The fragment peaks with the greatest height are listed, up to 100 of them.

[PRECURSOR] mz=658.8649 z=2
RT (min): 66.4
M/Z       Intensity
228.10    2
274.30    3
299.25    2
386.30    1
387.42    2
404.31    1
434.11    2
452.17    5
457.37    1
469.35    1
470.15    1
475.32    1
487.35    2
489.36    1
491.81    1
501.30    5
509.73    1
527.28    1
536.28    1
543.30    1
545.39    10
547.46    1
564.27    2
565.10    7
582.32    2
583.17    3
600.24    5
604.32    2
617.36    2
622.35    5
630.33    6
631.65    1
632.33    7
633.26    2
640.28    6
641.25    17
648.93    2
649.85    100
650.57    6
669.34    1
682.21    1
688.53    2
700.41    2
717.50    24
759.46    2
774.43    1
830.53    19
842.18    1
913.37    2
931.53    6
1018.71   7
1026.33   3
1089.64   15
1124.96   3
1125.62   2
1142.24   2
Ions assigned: y2 (274.30); y4 (501.30); y5 (630.33); y6 (717.50); y7 (830.53); y8 (931.53); y9 (1018.71); y10 (1089.64); y10^2 (545.39); b6 (600.24); b11-NH3 (1125.62); precursor-H2O^2 (649.85)
Ranked matches: {"QVASTLSENLVR": "99%"}
Chemical formula: C55H97N17O20; Explained intensity: 64%; Bond coverage: 8 of 11; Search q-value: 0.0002; Source protein: Aciniform spidroin 1A variant 1 (AcSp1A1, A0A8X6WHC4); Residues the ladder does not order: Q1-V2, N9-L10, V11-R12

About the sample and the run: Organism(s): Trichonephila clavipes. The sample: material: dragline silk. The digest was prepared with trypsin. Mass spectrometer used: LTQ Orbitrap. The fragment scans are low resolution (about ±0.5 m/z).